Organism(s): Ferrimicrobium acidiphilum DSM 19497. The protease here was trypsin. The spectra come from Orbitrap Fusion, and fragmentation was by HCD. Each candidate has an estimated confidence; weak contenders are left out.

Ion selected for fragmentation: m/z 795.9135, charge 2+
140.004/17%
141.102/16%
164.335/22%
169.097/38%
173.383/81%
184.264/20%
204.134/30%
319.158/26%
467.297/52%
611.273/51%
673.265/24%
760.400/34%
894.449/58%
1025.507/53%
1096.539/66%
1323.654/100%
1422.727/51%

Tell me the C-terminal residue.
K, lysine.

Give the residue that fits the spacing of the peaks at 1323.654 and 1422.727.
The gap amounts to 99.073; the matching residue is valine (V) at residue mass 99.068.

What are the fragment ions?
m/z 204.134: y2+
m/z 319.158: y3+
m/z 611.273: y5+
m/z 894.449: y8+
m/z 1025.507: y9+
m/z 1096.539: y10+
m/z 1323.654: y13+
m/z 1422.727: y14+
m/z 760.400: y15++
m/z 169.097: b2+
m/z 141.102: a2+

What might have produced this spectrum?
APVGGIAMGLIYEDGK
Estimated probability: 99%

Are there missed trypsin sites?
Count: 0.

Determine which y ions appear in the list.
y2, y3, y5, y8, y9, y10, y13, y14 and y15.

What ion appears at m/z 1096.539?
m/z: 1096.539 | Ion: y10+ | Description: the last 10 residues (AMGLIYEDGK), charge 1+

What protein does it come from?
Polyribonucleotide nucleotidyltransferase (pnp, A0A0D8FYI0), residues 480 to 495.